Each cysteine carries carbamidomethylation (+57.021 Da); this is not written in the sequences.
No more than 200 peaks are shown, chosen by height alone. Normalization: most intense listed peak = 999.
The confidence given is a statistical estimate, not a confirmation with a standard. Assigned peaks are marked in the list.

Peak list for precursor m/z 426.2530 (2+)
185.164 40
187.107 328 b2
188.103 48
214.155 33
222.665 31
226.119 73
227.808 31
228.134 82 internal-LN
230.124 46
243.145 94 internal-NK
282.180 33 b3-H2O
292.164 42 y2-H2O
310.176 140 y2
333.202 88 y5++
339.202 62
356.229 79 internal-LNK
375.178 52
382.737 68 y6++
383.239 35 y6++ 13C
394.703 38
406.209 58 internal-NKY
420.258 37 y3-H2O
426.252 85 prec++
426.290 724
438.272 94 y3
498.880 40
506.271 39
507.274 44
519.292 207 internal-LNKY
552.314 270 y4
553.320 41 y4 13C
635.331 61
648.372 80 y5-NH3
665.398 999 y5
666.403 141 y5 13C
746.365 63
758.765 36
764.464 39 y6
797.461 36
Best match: SVLNKYK (confident, 99%)
Elemental formula: C39H66N10O11; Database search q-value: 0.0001; Source protein: Plasma membrane ATPase (CTHT_0008510, G0S027); Protein positions: 435-441; Taxon: Chaetomium thermophilum

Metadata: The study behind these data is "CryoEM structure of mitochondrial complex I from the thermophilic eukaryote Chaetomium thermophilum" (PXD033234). Sample species: Thermochaetoides thermophila. Recorded for this sample: material: purified mitochondrial complex I. The enzyme used for digestion was trypsin. The measurements used Orbitrap Fusion Lumos as the mass spectrometer and HCD for fragmentation.